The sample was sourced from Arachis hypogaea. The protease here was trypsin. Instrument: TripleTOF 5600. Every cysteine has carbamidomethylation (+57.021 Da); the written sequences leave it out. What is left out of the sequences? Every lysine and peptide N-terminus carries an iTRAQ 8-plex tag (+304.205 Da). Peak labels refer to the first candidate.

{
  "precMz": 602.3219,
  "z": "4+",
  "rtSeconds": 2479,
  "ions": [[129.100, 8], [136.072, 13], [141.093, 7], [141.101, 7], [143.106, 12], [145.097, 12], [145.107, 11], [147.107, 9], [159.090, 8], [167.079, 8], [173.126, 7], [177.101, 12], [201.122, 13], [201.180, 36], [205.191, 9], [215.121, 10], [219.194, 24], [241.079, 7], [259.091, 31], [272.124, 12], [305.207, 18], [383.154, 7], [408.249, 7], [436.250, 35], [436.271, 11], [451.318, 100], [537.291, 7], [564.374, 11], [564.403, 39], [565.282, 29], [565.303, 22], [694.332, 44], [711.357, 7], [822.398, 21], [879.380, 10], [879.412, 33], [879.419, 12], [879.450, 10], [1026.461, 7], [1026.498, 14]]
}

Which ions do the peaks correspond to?
451.32  y1
564.40  y2
436.25  b1
565.30  b2
694.33  b3
822.40  b4
879.42  b5
1026.50  b6
537.29  a2
201.12  int. TV
259.09  int. EE

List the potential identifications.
{"MEEQGFESTTVADILK": 0.99}

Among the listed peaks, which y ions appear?
y1 and y2.

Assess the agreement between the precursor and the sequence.
From the calculated m/z, 602.3225, an error of -1.0 ppm follows.

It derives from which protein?
CBS domain-containing protein (Ahy_B07g087366, A0A444YBV0), residues 46 to 61.